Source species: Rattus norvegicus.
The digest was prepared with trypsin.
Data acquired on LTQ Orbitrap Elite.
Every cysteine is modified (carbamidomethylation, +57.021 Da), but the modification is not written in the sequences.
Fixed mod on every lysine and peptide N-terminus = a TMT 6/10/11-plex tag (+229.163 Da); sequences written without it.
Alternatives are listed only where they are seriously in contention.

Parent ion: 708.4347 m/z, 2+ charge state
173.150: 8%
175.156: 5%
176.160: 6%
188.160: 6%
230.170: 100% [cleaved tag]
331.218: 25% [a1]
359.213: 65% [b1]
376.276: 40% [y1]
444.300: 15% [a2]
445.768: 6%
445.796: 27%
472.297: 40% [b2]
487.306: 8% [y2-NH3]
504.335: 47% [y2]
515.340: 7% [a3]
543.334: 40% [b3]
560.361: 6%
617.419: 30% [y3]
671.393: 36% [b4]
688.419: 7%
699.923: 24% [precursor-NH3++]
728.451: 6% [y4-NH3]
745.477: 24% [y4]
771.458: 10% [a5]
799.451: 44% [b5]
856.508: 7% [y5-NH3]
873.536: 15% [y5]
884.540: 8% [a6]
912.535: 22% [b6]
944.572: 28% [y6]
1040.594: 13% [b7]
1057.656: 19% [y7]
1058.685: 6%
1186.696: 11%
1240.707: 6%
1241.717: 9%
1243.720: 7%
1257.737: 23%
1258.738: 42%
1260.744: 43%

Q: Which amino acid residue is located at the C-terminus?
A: The residue is lysine (K).

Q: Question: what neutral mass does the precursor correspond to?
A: Subtract 1.00728 from the m/z and multiply the result by 2: 1414.855 Da.

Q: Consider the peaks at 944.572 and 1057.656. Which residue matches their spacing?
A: Gap: 113.084 | Match: leucine or isoleucine (L/I) | Residue mass: 113.084

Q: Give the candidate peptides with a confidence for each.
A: ELAQQIQK
Match probability: 0.99
Close rivals: none close

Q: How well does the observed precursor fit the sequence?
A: The calculated value is m/z 708.4348, and the resulting error is -0.1 ppm.

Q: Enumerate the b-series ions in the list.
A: b1, b2, b3, b4, b5, b6 and b7.